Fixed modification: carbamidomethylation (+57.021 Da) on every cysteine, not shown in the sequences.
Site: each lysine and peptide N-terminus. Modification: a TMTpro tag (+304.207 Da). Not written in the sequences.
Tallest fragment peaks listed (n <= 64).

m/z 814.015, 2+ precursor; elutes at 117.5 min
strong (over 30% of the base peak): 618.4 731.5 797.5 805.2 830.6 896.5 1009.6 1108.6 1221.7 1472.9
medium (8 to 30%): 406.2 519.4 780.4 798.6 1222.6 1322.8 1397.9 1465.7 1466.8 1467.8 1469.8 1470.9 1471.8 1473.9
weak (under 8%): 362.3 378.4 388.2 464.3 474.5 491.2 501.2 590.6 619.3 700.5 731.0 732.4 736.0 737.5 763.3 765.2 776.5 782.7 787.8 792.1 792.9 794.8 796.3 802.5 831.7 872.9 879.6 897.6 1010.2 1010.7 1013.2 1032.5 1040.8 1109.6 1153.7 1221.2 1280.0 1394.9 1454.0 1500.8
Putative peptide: TLVLVPLLANNR 99%
PTMs: only the fixed ones
Monoisotopic mass: 1626.0153 Da
Share of listed intensity explained: 66%
Backbone bonds with an ion: 8 of 11
Source protein: S-arrestin (Sag, P20443)
Order taken from the database: A9-R12
Peak labels:
mz,ion
700.5,y6
797.5,y7
896.5,y8
1009.6,y9
1108.6,y10
1221.7,y11
406.2,b1
519.4,b2
618.4,b3
731.5,b4
830.6,b5
1040.8,b7
1153.7,b8
780.4,y7-NH3
879.6,y8-NH3
501.2,b2-H2O
378.4,a1
802.5,a5
805.2,parent-H2O++
619.3,b3 M+1
732.4,b4 M+1
798.6,y7 M+1
831.7,b5 M+1
897.6,y8 M+1
1109.6,y10 M+1
1222.6,y11 M+1

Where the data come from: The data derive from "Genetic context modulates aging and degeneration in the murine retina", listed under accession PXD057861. The sample was sourced from Mus musculus. The peptides come from proteins digested with trypsin. Which instrument and fragmentation? Orbitrap Eclipse and CID. Fragments were measured at unit resolution, so match them within 0.5 m/z.